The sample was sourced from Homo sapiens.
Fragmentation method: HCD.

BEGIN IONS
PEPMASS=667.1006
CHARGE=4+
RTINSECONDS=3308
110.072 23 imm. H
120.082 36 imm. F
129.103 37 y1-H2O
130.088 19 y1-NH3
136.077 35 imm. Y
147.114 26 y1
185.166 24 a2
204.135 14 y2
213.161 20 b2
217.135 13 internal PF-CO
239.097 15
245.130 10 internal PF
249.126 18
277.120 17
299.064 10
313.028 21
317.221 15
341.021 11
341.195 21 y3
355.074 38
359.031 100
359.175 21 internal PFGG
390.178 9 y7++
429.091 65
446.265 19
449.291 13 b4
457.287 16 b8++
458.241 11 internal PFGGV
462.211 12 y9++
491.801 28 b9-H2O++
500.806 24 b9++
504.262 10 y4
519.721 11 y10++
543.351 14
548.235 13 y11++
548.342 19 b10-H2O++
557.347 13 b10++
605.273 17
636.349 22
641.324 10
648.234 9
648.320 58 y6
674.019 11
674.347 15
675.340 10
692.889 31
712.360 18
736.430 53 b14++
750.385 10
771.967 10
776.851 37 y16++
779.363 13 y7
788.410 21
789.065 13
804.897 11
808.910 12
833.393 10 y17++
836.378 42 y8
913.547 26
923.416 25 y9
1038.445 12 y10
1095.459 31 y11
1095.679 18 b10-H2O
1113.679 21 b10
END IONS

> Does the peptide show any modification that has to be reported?
Yes, record deamidation on N17.

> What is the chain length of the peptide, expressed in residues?
Length: 26 residues.

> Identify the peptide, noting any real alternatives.
  VIVHITLHSLPFGGVGN[Deamidated]SGMGSYHGK: 99%